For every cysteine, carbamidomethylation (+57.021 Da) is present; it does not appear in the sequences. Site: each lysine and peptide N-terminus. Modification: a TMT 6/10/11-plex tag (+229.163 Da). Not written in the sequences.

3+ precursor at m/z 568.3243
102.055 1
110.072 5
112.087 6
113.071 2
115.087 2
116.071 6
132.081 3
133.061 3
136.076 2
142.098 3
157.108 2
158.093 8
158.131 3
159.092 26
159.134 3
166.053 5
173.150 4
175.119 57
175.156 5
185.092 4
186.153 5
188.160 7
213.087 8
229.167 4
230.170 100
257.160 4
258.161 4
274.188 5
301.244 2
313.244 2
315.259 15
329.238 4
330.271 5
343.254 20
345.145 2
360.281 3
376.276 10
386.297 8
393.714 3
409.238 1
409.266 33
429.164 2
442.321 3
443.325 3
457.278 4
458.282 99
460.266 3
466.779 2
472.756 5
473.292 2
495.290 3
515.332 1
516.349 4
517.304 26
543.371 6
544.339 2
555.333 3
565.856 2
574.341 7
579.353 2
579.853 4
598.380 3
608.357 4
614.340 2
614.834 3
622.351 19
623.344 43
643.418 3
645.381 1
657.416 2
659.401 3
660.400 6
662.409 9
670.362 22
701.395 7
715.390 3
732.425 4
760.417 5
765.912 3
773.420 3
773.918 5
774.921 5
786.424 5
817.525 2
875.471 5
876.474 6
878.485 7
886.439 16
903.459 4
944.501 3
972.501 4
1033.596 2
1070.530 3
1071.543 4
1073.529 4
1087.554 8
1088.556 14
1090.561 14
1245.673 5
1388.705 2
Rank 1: LDPDTDKWVR, firm, 99%
Monoisotopic mass: 1701.9456 Da | Intensity explained: 67% | Bond coverage: 9 of 9 | Protein's organism: Mus musculus | Residues whose order the peaks leave open: none
Fragment ions: 112.087 is R-NH3 immonium, 157.108 is y1-H2O+, 158.093 is y1-NH3+, 159.092 is W immonium, 175.119 is y1+, 185.092 is DP-CO internal, 213.087 is DP internal, 230.170 is cleaved tag, 257.160 is y2-NH3+, 274.188 is y2+, 315.259 is a1+, 343.254 is b1+, 409.266 is y4++, 429.164 is DPDT internal, 458.282 is b2+, 460.266 is y3+, 466.779 is y5++, 473.292 is DK internal, 517.304 is y6++, 555.333 is b3+, 574.341 is TDK internal, 614.340 is y8-H2O++, 614.834 is y8-NH3++, 622.351 is b7++, 623.344 is y8++, 643.418 is KWV internal, 670.362 is b4+, 715.390 is b8++, 760.417 is TDKW internal, 786.424 is PDTDK internal, 817.525 is y4+, 886.439 is b6+, 972.501 is PDTDKW internal, 1033.596 is y6+, 1245.673 is y8+

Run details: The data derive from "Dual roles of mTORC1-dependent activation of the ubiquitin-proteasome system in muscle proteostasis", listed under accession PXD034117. The sample was sourced from Mus musculus. Recorded for this sample: material: skeletal muscle. The protein sample was treated with trypsin for digestion. These spectra were measured on Q Exactive HF.